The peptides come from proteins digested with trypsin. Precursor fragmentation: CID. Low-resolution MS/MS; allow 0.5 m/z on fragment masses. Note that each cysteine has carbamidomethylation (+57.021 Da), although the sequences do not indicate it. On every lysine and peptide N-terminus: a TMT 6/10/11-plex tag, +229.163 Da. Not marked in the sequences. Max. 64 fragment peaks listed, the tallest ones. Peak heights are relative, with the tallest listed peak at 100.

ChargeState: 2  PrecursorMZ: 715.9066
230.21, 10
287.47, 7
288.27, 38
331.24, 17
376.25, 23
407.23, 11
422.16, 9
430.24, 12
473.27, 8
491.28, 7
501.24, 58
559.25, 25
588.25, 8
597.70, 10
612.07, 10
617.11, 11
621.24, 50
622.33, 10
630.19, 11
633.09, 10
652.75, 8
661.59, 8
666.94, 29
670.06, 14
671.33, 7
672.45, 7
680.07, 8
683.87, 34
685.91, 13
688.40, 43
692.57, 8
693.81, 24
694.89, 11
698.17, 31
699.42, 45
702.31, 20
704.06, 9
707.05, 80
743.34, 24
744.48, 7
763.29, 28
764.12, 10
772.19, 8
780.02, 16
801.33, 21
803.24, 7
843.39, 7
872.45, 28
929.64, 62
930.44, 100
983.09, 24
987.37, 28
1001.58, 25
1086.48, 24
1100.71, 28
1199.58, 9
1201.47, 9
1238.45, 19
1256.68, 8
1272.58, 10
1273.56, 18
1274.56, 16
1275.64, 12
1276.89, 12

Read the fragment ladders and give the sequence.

Precursor m/z 715.9066, charge 2+, neutral mass 1429.799 Da.

Series: y; read from: C-terminus; start: water plus a proton (19.018):
y 501.24: +482.22 = a stretch of undetermined residues
y 630.19: +128.95 = E
y 743.34: +113.15 = L/I
y 872.45: +129.11 = E
y 1001.58: +129.13 = E
Final y -> MH+: 429.23 = perhaps A + E, or L/I + S, or T + V, after taking off the terminal +229.16 (order unknown)

b ions, from the N-terminus, starting at a proton (1.007):
b1 331.24: +330.23 = T with the terminal +229.16
b2 430.24: +99.00 = V
b3 559.25: +129.01 = E
b4 688.40: +129.15 = E
b5 801.33: +112.93 = L/I
b6 930.44: +129.11 = E
b7 987.37: +56.93 = G
b8 1086.48: +99.11 = V
b9 1199.58: +113.10 = L/I
b10 1256.68: +57.10 = G
Remainder from the last b ion to MH+ minus water: 156.12 = R

The assignment is TVEEIEGVLGR, and calculation gives its mass as 1429.798 Da. These steps cannot tell L from I.

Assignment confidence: 99%
Fragment matches: [(331.24, "b1"), (430.24, "b2"), (501.24, "y5"), (559.25, "b3"), (630.19, "y6"), (671.33, "b4-NH3"), (688.40, "b4"), (707.05, "p-H2O++"), (743.34, "y7"), (744.48, "y7 isotope"), (801.33, "b5"), (872.45, "y8"), (930.44, "b6"), (987.37, "b7"), (1001.58, "y9"), (1086.48, "b8"), (1199.58, "b9"), (1256.68, "b10")]